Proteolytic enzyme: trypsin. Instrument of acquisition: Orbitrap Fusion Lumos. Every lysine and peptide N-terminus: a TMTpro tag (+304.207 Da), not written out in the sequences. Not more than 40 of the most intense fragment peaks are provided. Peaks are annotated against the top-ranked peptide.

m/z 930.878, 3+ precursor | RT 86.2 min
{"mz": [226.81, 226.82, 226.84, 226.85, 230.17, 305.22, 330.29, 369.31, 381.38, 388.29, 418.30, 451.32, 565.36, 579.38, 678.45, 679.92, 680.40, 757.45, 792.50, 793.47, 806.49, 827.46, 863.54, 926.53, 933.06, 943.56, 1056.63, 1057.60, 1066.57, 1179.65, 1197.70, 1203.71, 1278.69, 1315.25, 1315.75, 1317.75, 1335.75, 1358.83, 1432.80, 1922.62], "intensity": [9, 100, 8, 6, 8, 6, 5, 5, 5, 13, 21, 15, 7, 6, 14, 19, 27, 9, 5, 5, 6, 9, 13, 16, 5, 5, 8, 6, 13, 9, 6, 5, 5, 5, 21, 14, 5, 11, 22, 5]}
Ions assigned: 305.22 = tag ion, 418.30 = b1, 451.32 = y1, 565.36 = b2, 579.38 = y2, 678.45 = y3, 679.92 = b6^2, 680.40 = b3, 793.47 = y4, 806.49 = b9^2, 827.46 = b4, 926.53 = b5, 933.06 = y12^2, 1066.57 = y7, 1179.65 = y8, 1335.75 = y10, 1358.83 = b6, 1432.80 = y11
Potential peptides:
1. IFDFVKPGVITGDDVQK [0.99]
Mods: only the fixed ones
Explained intensity: 45%
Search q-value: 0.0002